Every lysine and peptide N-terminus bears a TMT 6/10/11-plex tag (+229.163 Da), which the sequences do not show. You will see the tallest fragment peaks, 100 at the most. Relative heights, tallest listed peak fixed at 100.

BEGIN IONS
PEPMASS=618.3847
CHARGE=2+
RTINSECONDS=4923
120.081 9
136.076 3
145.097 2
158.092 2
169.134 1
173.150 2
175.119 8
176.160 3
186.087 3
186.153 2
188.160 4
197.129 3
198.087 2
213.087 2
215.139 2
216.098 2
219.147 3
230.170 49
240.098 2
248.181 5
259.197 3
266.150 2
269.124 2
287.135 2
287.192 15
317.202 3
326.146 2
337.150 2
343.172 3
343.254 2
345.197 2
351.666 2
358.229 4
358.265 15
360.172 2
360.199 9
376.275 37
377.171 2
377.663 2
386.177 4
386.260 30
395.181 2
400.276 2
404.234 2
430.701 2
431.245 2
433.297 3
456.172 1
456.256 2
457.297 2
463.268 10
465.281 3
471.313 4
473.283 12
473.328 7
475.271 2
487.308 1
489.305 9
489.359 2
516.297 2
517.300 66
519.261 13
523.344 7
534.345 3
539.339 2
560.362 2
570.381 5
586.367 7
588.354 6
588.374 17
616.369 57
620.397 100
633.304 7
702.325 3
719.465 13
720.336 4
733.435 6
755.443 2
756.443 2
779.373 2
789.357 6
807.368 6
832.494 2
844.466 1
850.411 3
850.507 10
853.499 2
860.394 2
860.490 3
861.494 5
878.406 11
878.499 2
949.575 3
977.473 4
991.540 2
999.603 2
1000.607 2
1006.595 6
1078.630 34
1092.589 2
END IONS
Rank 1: GVMVPFK - 99%
Mods: only the fixed ones | Chemical formula: C53[13C]8H100N10[15N]2O12S | Calculated monoisotopic mass: 1234.7513 Da | Cleavages seen: 6 of 6 | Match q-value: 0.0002 | Neutral mass: 1234.755 Da
Assignments: 620.397: y_3+ | 517.300: b_3+ | 616.369: b_4+ | 230.170: whole tag | 376.275: y_1+ | 386.260: b_2+ | 588.374: a_4+ | 358.265: a_2+ | 287.192: b_1+ | 719.465: y_4+ | 850.507: y_5+ | 489.305: a_3+ | 120.081: Imm-F | 523.344: y_2+ | 860.490: b_6+ | 197.129: internal VP | 259.197: a_1+ | 949.575: y_6+ | 832.494: a_6+ | 169.134: internal VP-CO

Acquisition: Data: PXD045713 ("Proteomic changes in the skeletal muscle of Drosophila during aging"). The sample is from Drosophila melanogaster. Experimental condition: run type: fraction series; strain: w1118; material: thorax (skeletal muscle), male; mixed conditions: age 1 week and 8 weeks; fraction: 14. Digestion protease: trypsin. Mass spectrometer Orbitrap Fusion, fragmentation HCD.